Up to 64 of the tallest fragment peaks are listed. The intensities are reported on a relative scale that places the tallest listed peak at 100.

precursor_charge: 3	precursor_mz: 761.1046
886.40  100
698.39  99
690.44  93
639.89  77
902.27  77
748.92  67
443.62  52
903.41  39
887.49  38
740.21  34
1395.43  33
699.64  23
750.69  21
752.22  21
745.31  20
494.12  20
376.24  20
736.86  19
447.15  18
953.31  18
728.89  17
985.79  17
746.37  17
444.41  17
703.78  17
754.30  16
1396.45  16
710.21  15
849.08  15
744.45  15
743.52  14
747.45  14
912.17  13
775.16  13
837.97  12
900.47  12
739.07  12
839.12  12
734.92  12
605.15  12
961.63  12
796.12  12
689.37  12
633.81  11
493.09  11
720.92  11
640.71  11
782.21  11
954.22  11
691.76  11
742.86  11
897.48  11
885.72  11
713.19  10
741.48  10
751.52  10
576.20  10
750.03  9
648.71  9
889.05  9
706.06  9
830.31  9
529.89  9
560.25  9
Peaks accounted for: {"y1": 376.24, "y5": 886.40, "y5^2": 443.62, "y7^2": 529.89, "b10": 1395.43, "b10^2": 698.39, "b10-18^2": 689.37, "b14^2 or y14^2": 953.31, "y5 13C": 887.49, "b10 13C": 1396.45}
Interpretation: (tmt)-FEQDFLTIGDLQLRK(tmt)
Probability: 85%
Modified residues: a TMT 6/10/11-plex tag on the N-terminus and a TMT 6/10/11-plex tag on K15 | Bonds covered: 3 of 14 | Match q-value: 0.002 | Source protein: Pantothenate kinase 2, mitochondrial (Pank2, Q7M753) | Position in protein: 207-221 | Measured neutral mass: 2280.292 Da

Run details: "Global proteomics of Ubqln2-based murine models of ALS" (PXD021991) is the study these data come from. Species in the dataset: Homo sapiens and Mus musculus. Sample conditions: material: hippocampus; tmt channels: Ubqln2 knockout and wild type littermates mixed; method: TMT10-plex SPS-MS3, Orbitrap Fusion; fraction: 6. The enzyme used for digestion was trypsin. The fragments were produced by CID. Fragment masses are of low resolution, good to about 0.5 m/z.